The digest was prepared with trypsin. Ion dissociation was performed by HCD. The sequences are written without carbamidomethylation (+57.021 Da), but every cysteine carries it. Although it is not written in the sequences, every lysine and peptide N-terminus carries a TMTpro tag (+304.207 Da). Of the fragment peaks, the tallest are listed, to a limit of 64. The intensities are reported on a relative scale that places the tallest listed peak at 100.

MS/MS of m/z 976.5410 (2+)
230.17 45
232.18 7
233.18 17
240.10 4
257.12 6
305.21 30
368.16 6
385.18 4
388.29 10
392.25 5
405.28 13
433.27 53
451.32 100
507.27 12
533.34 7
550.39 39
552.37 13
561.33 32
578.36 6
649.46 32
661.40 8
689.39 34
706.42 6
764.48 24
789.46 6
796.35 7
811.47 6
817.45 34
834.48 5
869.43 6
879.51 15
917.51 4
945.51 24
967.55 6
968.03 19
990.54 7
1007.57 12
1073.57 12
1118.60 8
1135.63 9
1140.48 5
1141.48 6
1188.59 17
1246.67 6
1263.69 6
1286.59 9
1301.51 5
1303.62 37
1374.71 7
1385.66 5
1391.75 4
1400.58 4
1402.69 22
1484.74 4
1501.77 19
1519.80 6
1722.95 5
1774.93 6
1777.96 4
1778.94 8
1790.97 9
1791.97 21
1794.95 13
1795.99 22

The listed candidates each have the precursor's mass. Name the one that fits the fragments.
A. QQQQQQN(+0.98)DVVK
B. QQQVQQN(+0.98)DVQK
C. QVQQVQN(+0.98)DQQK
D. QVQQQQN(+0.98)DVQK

A
Match counts for b and y ions: 20 for A, 8 for B, 4 for C and 4 for D.

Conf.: 0.99
Interpreted peaks: 257.12 is internal QQ; 305.21 is cleaved tag; 385.18 is internal QQQ; 405.28 is a1; 433.27 is b1; 451.32 is y1; 533.34 is a2; 550.39 is y2; 561.33 is b2; 649.46 is y3; 661.40 is a3; 689.39 is b3; 764.48 is y4; 789.46 is a4; 817.45 is b4; 879.51 is y5; 917.51 is a5; 945.51 is b5; 968.03 is p-NH3++; 990.54 is y6-NH3; 1007.57 is y6; 1073.57 is b6; 1118.60 is y7-NH3; 1135.63 is y7; 1188.59 is b7; 1246.67 is y8-NH3; 1263.69 is y8; 1286.59 is b8-NH3; 1303.62 is b8; 1374.71 is y9-NH3; 1385.66 is b9-NH3; 1391.75 is y9; 1402.69 is b9; 1484.74 is b10-NH3; 1501.77 is b10; 1519.80 is y10